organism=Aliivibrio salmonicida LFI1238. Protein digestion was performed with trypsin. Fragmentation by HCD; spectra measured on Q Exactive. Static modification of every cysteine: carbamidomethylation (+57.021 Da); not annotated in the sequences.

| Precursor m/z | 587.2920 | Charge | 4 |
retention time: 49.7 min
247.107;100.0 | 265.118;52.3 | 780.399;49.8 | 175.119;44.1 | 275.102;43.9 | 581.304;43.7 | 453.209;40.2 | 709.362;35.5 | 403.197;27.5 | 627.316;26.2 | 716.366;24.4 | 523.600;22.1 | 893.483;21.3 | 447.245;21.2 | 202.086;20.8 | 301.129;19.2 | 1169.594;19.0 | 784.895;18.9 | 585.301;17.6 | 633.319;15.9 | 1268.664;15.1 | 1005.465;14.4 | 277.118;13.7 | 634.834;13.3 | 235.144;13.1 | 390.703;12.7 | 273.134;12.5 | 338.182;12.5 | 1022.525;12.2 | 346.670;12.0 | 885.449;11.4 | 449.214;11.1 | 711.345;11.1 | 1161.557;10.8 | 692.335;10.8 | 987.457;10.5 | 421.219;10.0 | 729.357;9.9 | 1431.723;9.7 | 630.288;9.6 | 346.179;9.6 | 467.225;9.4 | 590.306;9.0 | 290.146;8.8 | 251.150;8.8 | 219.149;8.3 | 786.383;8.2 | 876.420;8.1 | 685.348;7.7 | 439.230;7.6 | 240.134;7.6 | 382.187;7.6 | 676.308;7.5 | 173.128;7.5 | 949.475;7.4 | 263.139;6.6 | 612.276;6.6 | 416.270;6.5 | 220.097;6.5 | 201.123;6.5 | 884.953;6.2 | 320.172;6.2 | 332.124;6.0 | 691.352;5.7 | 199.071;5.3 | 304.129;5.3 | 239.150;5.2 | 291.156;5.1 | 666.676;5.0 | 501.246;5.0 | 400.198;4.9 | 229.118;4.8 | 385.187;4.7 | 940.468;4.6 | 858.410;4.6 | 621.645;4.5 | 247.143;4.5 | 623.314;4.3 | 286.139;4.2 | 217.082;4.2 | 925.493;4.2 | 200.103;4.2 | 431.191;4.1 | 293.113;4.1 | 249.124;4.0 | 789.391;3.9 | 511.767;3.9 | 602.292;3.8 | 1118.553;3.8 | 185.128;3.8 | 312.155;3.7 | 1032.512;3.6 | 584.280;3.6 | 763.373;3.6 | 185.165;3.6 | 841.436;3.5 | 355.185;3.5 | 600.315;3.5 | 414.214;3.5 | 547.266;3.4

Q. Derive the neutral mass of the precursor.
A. Take the m/z, subtract 1.00728, multiply what remains by 4, and you get 2345.139 Da.

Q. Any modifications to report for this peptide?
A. No.

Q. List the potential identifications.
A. EYGVESLHYVFELAQKYDR (confidence 0.99)

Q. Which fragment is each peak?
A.
  265.118 a(2)
  780.399 y(6)
  175.119 y(1)
  275.102 b(2)-H2O
  581.304 y(4)
  453.209 y(3)
  709.362 y(5)
  716.366 y(11)²⁺
  523.600 y(12)³⁺
  893.483 y(7)
  447.245 y(7)²⁺
  301.129 int. HY
  1169.594 y(9)
  784.895 y(12)²⁺
  585.301 y(9)²⁺
  633.319 y(15)³⁺
  1268.664 y(10)
  277.118 int. FE
  634.834 y(10)²⁺
  235.144 int. YV-CO
  390.703 y(6)²⁺
  273.134 int. HY-CO
  338.182 int. SLH
  1022.525 y(8)
  346.670 y(5)-NH3²⁺
  885.449 y(14)²⁺ isotope
  692.335 y(5)-NH3
  1431.723 y(11)
  346.179 y(5)-H2O²⁺
  467.225 int. ESLH
  590.306 y(14)³⁺
  290.146 y(2)
  251.150 int. LH
  219.149 int. VF-CO
  685.348 y(17)³⁺
  382.187 y(6)-NH3²⁺
  173.128 int. SL-CO
  949.475 y(15)²⁺
  263.139 int. YV
  201.123 int. SL
  884.953 y(14)²⁺
  320.172 int. SLH-H2O
  332.124 b(3)-H2O
  691.352 y(5)-H2O
  199.071 int. ES-H2O
  291.156 y(4)²⁺
  501.246 int. SLHY
  400.198 int. HYV
  229.118 int. VE
  940.468 y(15)-H2O²⁺
  247.143 int. VF
  286.139 int. GVE
  217.082 int. ES
  200.103 int. AQ
  431.191 b(4)-H2O
  293.113 b(2)
  249.124 int. FE-CO
  511.767 y(8)²⁺
  185.128 int. LA
  763.373 y(6)-NH3
  841.436 y(13)²⁺
  355.185 y(5)²⁺
  414.214 int. LHY
  547.266 int. HYVF

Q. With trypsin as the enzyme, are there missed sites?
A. 1; cleavage was missed after K16.

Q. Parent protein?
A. Cytosine deaminase (codA, B6ENH3), residues 189 to 207.

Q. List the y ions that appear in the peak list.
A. y1, y2, y3, y4, y5, y6, y7, y8, y9, y10, y11, y12, y13, y14, y15 and y17.